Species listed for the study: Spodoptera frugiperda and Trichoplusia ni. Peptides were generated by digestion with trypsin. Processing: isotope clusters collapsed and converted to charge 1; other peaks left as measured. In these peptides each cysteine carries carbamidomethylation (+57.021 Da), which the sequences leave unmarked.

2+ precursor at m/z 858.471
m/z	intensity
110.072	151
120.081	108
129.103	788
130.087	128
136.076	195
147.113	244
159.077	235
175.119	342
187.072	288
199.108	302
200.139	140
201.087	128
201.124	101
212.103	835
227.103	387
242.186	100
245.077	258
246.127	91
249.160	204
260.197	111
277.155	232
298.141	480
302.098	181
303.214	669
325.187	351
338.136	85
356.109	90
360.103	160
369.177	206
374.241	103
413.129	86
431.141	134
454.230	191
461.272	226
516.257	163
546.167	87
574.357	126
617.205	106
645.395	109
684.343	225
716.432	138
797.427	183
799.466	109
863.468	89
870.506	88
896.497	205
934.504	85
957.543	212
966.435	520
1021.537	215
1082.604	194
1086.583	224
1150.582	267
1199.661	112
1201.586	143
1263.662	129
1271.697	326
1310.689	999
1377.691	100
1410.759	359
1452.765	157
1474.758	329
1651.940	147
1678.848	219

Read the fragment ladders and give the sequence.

For the precursor at m/z 858.471 in charge state 2+, the neutral mass is 1714.927 Da.

From the C-terminus, the y series, with water plus one proton (19.018) as its origin:
y1 147.113: +128.095 = K
y2 260.197: +113.084 = L/I
y3 374.241: +114.044 = N
y4 461.272: +87.031 = S
y5 574.357: +113.085 = L/I
y6 645.395: +71.038 = A
y7 716.432: +71.037 = A
y8 863.468: +147.036 = M(+15.99)
y9 934.504: +71.036 = A
y10 1021.537: +87.033 = S
y11 1150.582: +129.045 = E
y12 1263.662: +113.080 = L/I
y14 1474.758: +211.096 = a gap that may be N + P (this step gives no order)
From: last y ion; to: whole peptide (MH+); difference: 241.18 = a gap that may be K + L/I (this step gives no order)

From these steps alone: {241.18}{211.096}LESAM[Oxidation]AALSNLK. L stands for leucine or isoleucine, which have the same mass.

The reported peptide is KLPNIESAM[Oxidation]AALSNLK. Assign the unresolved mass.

KL weighs 241.179, for the gap of 241.18.
PN weighs 211.096, for the gap of 211.096.
The whole peptide comes to 1714.929 Da, against 1714.927 measured.

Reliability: 0.99
Peak identities: 129.103 [y1-H2O] | 130.087 [y1-NH3] | 147.113 [y1] | 242.186 [b2] | 260.197 [y2] | 374.241 [y3] | 461.272 [y4] | 574.357 [y5] | 645.395 [y6] | 716.432 [y7] | 799.466 [y8-CH4SO] | 863.468 [y8] | 870.506 [y9-CH4SO] | 934.504 [y9] | 957.543 [y10-CH4SO] | 1021.537 [y10] | 1086.583 [y11-CH4SO] | 1150.582 [y11] | 1199.661 [y12-CH4SO] | 1263.662 [y12] | 1410.759 [y14-CH4SO] | 1474.758 [y14]